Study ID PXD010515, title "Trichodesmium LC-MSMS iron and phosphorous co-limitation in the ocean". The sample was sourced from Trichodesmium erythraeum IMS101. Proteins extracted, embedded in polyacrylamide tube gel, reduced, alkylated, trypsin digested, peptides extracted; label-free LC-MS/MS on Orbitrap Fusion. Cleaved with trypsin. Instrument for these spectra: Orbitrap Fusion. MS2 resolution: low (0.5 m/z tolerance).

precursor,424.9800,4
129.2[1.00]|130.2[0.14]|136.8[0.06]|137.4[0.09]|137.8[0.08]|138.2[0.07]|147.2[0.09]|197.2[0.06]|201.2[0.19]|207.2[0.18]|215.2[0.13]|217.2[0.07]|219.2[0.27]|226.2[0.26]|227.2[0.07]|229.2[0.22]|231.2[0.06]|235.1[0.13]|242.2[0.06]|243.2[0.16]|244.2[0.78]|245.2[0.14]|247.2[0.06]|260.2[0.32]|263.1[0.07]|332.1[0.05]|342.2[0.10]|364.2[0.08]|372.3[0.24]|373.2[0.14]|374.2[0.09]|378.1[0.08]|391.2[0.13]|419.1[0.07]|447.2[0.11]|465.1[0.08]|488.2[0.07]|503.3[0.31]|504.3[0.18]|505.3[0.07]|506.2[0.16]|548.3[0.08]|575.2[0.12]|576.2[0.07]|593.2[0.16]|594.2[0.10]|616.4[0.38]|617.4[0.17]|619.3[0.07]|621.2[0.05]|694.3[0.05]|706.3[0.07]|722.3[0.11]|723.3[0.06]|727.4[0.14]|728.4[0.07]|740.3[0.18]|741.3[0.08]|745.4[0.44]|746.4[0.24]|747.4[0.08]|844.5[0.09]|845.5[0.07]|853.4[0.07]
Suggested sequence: IKFDDSFVEIMKPK 0.99
Precursor error: +0.2 ppm
Backbone bonds with an ion: 10 of 13
Protein match: Glucose-6-phosphate isomerase (pgi, Q10XI2)
Position in protein: 29-42
Organism: Trichodesmium erythraeum
Observed mass: 1695.891 Da
Order not shown by the fragments: I1-K2, F3-D5
Peak assignments:
129.2[1.00] (y1-H2O)|130.2[0.14] (?)|136.8[0.06] (?)|137.4[0.09] (?)|137.8[0.08] (?)|138.2[0.07] (?)|147.2[0.09] (y1)|197.2[0.06] (?)|201.2[0.19] (?)|207.2[0.18] (?)|215.2[0.13] (?)|217.2[0.07] (?)|219.2[0.27] (?)|226.2[0.26] (y2-H2O)|227.2[0.07] (?)|229.2[0.22] (?)|231.2[0.06] (?)|235.1[0.13] (?)|242.2[0.06] (b2)|243.2[0.16] (?)|244.2[0.78] (y2)|245.2[0.14] (?)|247.2[0.06] (?)|260.2[0.32] (?)|263.1[0.07] (?)|332.1[0.05] (?)|342.2[0.10] (?)|364.2[0.08] (?)|372.3[0.24] (y3)|373.2[0.14] (?)|374.2[0.09] (?)|378.1[0.08] (?)|391.2[0.13] (?)|419.1[0.07] (?)|447.2[0.11] (?)|465.1[0.08] (?)|488.2[0.07] (?)|503.3[0.31] (y4)|504.3[0.18] (?)|505.3[0.07] (?)|506.2[0.16] (?)|548.3[0.08] (?)|575.2[0.12] (?)|576.2[0.07] (?)|593.2[0.16] (?)|594.2[0.10] (?)|616.4[0.38] (y5)|617.4[0.17] (y5 isotope)|619.3[0.07] (b5)|621.2[0.05] (?)|694.3[0.05] (?)|706.3[0.07] (b6)|722.3[0.11] (?)|723.3[0.06] (?)|727.4[0.14] (b12++ or y6-H2O)|728.4[0.07] (?)|740.3[0.18] (?)|741.3[0.08] (?)|745.4[0.44] (y6)|746.4[0.24] (y6 isotope)|747.4[0.08] (?)|844.5[0.09] (y7)|845.5[0.07] (?)|853.4[0.07] (b7)